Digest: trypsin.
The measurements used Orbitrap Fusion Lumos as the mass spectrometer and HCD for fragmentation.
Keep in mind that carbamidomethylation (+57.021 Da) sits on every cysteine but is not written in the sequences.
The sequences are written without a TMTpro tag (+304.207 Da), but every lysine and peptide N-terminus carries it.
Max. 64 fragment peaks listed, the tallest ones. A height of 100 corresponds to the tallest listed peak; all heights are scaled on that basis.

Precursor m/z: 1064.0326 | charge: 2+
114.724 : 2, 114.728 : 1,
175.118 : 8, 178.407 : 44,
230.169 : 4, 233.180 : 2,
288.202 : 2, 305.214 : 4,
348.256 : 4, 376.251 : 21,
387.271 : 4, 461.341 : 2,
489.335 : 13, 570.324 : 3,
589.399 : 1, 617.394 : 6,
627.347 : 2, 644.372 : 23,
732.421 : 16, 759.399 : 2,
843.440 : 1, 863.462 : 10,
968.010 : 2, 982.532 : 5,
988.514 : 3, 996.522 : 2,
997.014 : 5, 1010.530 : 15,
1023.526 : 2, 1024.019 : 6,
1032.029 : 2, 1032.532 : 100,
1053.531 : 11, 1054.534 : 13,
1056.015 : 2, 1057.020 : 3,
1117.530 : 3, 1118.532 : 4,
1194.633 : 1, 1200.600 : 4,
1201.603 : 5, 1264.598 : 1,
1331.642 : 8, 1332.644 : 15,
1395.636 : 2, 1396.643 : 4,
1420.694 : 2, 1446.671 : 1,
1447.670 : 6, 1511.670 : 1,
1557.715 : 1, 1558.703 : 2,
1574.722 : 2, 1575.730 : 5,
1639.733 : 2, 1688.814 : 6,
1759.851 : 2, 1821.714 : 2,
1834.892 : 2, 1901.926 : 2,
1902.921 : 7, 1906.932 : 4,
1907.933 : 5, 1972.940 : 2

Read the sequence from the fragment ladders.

A precursor at m/z 1064.0326 with charge 2+ means a neutral mass of 2126.051 Da.

For the y series, read from the C-terminus and start from water plus a proton (19.018):
y1 175.118: +156.100 = R
y2 288.202: +113.084 = L/I
y3 387.271: +99.069 = V
y5 644.372: +257.101 = maybe A + W, or C(+57.02) + P, or E + Q; order not shown
y6 759.399: +115.027 = D
y? 1117.530: +358.131 = a gap, left open
y? 1264.598: +147.068 = F
y? 1395.636: +131.038 = M
Subtracting the last y ion from MH+: 731.42 = a gap, left open

b-ion series, N-terminus onward, starting at 1.007 (a proton):
b1 376.251: +375.244 = A with the terminal +304.21
b2 489.335: +113.084 = L/I
b3 617.394: +128.059 = Q
b4 732.421: +115.027 = D
b5 863.462: +131.041 = M
b6 1010.530: +147.068 = F

So far the sequence reads ALQDMF<358.131>D<257.101>VLR, with masses in place of the unread parts. L = Leu or Ile.

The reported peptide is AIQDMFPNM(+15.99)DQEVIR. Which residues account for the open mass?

The gap of 358.131 is PNM(+15.99), calculated 358.131.
The gap of 257.101 is QE, calculated 257.101.
Peptide mass: 2126.046 Da (calculated).

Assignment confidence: very strong
Ions assigned: y1 (175.118), y2 (288.202), whole tag (305.214), a1 (348.256), b1 (376.251), y3 (387.271), a2 (461.341), b2 (489.335), a3 (589.399), b3 (617.394), y5-NH3 (627.347), y5 (644.372), b4 (732.421), y6 (759.399), b5 (863.462), a6 (982.532), b6 (1010.530), parent-CH4SO++ (1032.029), y9-CH4SO (1053.531), y9-CH4SO isotope (1054.534), y9 (1117.530), y9 isotope (1118.532), y10-CH4SO (1200.600), y10-CH4SO isotope (1201.603), y10 (1264.598), y11-CH4SO (1331.642), y11 (1395.636), y12-CH4SO (1446.671), y13-CH4SO (1574.722)